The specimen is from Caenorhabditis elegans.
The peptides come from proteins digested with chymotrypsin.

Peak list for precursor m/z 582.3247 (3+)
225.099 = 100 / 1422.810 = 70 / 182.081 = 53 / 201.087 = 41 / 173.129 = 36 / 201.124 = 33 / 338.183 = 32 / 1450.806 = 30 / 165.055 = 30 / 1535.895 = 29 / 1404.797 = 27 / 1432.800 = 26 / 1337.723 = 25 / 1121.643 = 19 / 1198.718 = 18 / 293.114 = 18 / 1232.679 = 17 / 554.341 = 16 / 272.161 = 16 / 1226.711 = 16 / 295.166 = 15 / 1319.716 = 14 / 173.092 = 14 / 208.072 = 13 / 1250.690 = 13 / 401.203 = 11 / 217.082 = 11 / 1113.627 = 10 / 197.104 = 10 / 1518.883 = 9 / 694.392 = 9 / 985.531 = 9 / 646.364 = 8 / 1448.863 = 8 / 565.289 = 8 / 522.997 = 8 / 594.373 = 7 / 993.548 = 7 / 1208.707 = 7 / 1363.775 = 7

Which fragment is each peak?
173.129 is internal SI-CO, 182.081 is y1, 197.104 is a2, 201.124 is internal SI, 217.082 is internal ES, 225.099 is b2, 295.166 is y2, 338.183 is b3, 594.373 is b5, 993.548 is b9, 1121.643 is b10, 1232.679 is b11-H2O, 1250.690 is b11, 1319.716 is b12-H2O, 1337.723 is b12, 1422.810 is a13, 1432.800 is b13-H2O, 1450.806 is b13

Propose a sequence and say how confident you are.
1. SHIKKVNGEKESIIY, almost certain, 99%

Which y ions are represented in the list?
y1 and y2.

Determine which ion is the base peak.
Peak m/z 225.099 -> b2: the first 2 residues (SH), charge 1+.

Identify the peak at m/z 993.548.
The signal at m/z 993.548 is annotated b9: the first 9 residues (SHIKKVNGE), charge 1+.

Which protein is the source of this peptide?
Vitellogenin-2 (vit-2, P05690), residues 287 to 301.